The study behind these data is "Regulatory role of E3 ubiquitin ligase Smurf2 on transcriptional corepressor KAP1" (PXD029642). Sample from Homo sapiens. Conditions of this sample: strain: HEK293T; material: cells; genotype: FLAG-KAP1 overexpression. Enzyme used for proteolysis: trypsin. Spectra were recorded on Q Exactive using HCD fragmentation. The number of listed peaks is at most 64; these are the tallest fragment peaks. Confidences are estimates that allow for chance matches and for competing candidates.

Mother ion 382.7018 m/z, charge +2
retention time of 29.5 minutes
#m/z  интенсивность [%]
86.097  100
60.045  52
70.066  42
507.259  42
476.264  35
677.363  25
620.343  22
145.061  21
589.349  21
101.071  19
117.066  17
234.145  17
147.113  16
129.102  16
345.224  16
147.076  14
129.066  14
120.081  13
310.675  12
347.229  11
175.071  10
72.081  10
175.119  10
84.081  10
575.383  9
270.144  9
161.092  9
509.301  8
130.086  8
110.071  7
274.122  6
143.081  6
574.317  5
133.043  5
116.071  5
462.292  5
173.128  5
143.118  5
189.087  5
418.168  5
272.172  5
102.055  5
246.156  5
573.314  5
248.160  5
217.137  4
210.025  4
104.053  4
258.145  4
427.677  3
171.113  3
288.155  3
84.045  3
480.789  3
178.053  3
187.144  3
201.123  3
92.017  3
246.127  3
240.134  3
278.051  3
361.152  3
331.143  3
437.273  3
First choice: SGLC(+57.02)LSK (99%)
Modified residues: carbamidomethylation on C4 | Formula: C31H57N9O11S | Bonds covered: 6 of 6 | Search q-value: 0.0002 | Precursor neutral mass: 763.389 Da | Order not shown by the fragments: none
Explained peaks:
  60.045 a1
  84.081 K-NH3 immonium
  86.097 L/I immonium
  117.066 a2
  129.102 y1-H2O
  130.086 y1-NH3
  133.043 C(cam) immonium
  143.118 internal GL-CO
  145.061 b2
  147.113 y1
  171.113 internal GL
  173.128 internal LS-CO
  201.123 internal LS
  234.145 y2
  240.134 b3-H2O
  246.127 internal LC(+57.02)-CO
  258.145 b3
  274.122 internal LC(+57.02)
  310.675 y5++
  331.143 internal GLC(+57.02)
  347.229 y3
  361.152 internal C(+57.02)LS
  507.259 y4
  620.343 y5
  677.363 y6